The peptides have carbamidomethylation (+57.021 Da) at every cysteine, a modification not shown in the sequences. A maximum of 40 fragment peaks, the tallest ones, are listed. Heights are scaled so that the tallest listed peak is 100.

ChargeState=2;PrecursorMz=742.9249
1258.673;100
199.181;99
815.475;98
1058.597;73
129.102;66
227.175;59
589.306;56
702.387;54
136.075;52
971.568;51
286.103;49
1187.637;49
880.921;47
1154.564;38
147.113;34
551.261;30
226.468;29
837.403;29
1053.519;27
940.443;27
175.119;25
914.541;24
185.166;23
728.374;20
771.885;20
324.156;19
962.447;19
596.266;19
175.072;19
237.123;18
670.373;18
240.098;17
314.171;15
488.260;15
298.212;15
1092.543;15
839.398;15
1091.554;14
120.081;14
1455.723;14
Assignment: LIAESGVLITNAAGR
Match confidence: near certain, 99%
Mods: none | Elemental formula: C64H113N19O21 | Monoisotopic mass: 1483.8358 Da | Cleavages seen: 10 of 14 | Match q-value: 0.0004 | Observed mass: 1483.835 Da
Fragment matches: y1 = 175.12, a2 = 199.18, b2 = 227.18, b3 = 298.21, int IAE = 314.17, y5 = 488.26, y6 = 589.31, b7 = 670.37, y7 = 702.39, y8 = 815.48, y9 = 914.54, y10 = 971.57, y11 = 1058.60, y12 = 1187.64, y13 = 1258.67

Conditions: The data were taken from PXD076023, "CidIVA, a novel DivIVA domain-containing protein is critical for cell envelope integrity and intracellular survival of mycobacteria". The sample: organism: Mycobacterium smegmatis; material: cell lysate immunoprecipitate; treatment: anti-FLAG pull-down; time: 12 h growth. Digestion of the proteins employed trypsin. Run on orbitrap, fragmented with HCD.